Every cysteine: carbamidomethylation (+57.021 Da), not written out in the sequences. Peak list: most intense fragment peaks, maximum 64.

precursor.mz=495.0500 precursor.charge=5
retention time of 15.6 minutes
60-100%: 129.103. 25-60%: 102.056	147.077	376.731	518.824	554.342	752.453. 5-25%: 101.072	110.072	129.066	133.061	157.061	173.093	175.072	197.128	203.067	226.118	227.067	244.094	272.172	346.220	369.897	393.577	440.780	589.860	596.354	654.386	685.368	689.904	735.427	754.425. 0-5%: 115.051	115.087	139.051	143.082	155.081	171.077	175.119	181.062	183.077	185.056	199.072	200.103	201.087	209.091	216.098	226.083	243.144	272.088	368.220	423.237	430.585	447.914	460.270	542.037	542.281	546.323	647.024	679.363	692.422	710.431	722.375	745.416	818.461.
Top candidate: SSDQDSTNKEAEAAGVKPAGVRPR isolated at M+1
Estimated confidence: tentative, 55%
Other candidates: SSDQDSTN[Deamidated]KEAEAAGVKPAGVRPR (speculative, 20%); SSDQ[Deamidated]DSTNKEAEAAGVKPAGVRPR (speculative, 15%)
Taxon: Homo sapiens
What each peak is (top candidate): 518.824 is y10++, 554.342 is y11++, 102.056 is imm(E), 147.077 is a2, 376.731 is y7++, 752.453 is y7, 589.860 is y12++, 440.780 is y8++, 129.066 is AG internal, 175.072 is b2, 157.061 is b2-H2O, 735.427 is y7-NH3, 689.904 is y14++, 754.425 is y15++, 244.094 is DQ internal, 654.386 is y13++, 369.897 is y11+++, 101.072 is imm(Q), 272.172 is y2, 226.118 is PAG internal, 346.220 is y10+++, 173.093 is EA-CO internal, 393.577 is y12+++, 203.067 is SD internal, 201.087 is EA internal, 368.220 is y7-NH3++, 175.119 is y1, 272.088 is b3-H2O, 115.087 is AA-CO internal, 183.077 is EA-H2O internal, 745.416 is y15-H2O++, 200.103 is AAG internal, 243.144 is NK internal, 460.270 is y14+++, 143.082 is AA internal, 216.098 is TN internal, 185.056 is SD-H2O internal

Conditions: Sample organism: Homo sapiens. Conditions of this sample: material: peripheral blood mononuclear cells; treatment: untreated control; extract: cytoplasmic proteins; method: LC-MS/MS, Q Exactive. The proteins had been digested by trypsin. Precursors were fragmented using HCD.